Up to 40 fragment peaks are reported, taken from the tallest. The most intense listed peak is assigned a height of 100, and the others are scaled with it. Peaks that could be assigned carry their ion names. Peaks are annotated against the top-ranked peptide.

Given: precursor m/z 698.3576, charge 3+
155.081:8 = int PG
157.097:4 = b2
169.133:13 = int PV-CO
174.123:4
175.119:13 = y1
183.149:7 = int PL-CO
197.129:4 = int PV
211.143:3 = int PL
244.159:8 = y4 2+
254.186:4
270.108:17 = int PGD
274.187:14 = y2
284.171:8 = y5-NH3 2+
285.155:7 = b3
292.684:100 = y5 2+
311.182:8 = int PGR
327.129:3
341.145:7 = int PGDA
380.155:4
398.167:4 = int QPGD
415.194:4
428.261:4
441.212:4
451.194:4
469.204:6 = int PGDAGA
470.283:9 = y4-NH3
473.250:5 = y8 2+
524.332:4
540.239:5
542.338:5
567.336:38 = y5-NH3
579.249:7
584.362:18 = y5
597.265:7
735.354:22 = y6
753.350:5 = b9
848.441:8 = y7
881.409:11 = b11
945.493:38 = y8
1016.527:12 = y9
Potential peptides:
#1 VGQPGDAGAAGPVAPLC[Trioxidation]PGRVR - high, 90%
Elemental formula: C87H145N29O29S
Monoisotopic mass: 2092.0484 Da
Intensity explained: 87%
Bond coverage: 12 of 21
Protein: Alpha-2-HS-glycoprotein (Ahsg, P24090)
Protein positions: 327-348
Measured neutral mass: 2092.051 Da
Order taken from the database: V1-G2, P4-A9, A10-G11, P12-V13, G19-R20

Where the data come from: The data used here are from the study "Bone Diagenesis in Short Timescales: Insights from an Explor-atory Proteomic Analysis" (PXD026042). Sample species: Rattus rattus. Bone decalcified in 10% formic acid; the insoluble pellet was extracted with guanidine hydrochloride, buffer-exchanged, reduced, alkylated, trypsin-digested and C18-desalted; nanoLC-MS/MS on a Q Exactive Plus with a top-10 DDA method. The digesting enzyme was trypsin.